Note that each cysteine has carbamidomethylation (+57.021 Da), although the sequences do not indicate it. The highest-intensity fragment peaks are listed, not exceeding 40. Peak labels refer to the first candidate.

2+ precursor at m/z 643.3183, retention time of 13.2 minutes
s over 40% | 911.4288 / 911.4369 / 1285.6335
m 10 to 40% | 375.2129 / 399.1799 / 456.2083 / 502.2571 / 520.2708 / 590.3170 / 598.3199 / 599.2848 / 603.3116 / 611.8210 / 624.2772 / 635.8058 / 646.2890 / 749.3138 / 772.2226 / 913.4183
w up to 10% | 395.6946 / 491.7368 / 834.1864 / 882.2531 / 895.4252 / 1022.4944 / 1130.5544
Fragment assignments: 646.2890: y(7) | 911.4369: y(10) | 520.2708: y(11)^2+ | 375.2129: b(3) | 399.1799: y(9)-NH3^2+ | 1022.4944: y(11)-NH3 | 1285.6335: prec
ID: M[+15.9949]VKPPAGGNEGGR (prob. 0.90)
Chemical formula: C52H88N18O18S
Monoisotopic mass: 1284.6245 Da
Precursor mass error: -1.9 ppm
Bonds covered: 3 of 12
From protein: Ribosomal RNA large subunit methyltransferase E (rlmE, Q9A7V4)
Measured neutral mass: 1284.622 Da
Order not shown by the fragments: M1-V2, P4-A6, G7-R13

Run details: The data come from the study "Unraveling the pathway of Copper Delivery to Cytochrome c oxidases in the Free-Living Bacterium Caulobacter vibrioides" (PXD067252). The analysed material came from Caulobacter vibrioides NA1000. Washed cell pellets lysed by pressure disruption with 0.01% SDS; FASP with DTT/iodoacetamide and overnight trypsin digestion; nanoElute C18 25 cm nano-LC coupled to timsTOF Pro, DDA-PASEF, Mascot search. Conditions of this sample: strain: NA1000; material: whole cells. The protease used was trypsin. Run on timsTOF Pro.